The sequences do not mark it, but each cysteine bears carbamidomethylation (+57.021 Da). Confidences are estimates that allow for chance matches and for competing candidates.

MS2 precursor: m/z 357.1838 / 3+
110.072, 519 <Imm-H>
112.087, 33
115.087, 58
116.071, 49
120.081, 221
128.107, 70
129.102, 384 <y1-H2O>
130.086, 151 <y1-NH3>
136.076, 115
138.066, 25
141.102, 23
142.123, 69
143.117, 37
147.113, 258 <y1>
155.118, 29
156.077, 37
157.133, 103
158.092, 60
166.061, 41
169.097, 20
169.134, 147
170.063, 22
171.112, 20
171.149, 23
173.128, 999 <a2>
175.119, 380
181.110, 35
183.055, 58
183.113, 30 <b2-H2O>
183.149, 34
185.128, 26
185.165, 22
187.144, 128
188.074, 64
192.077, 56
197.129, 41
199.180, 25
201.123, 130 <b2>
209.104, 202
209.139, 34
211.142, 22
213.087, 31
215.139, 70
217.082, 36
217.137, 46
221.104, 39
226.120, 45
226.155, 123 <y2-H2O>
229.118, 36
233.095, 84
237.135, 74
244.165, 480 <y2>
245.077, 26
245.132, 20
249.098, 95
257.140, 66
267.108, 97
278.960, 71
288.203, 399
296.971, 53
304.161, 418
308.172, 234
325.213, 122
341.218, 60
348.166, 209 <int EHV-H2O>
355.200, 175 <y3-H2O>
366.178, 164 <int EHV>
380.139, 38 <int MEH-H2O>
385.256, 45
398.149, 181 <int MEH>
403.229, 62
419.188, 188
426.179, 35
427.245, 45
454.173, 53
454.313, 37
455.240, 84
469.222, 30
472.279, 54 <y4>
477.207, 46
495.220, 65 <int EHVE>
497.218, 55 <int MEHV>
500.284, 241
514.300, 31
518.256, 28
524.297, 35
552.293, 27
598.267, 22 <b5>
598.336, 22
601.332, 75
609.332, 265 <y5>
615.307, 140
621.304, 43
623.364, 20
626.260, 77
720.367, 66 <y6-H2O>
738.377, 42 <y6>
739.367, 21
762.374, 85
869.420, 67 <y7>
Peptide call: SLMEHVEPK
Est. probability: 0.99
Other candidates: n/a
Mods: none
Residues whose order the peaks leave open: S1-L2, V6-E7

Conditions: Species in the dataset: Spodoptera frugiperda and Trichoplusia ni. The sample: strain: Sf21; material: cells; extract: tryptic peptides, high pH reversed-phase prefractionated; method: MaxQuant Andromeda peak list, HCD FTMS. Proteolysis was carried out with trypsin. Fragment peaks have been charge-reduced to 1+ wherever their charge could be determined.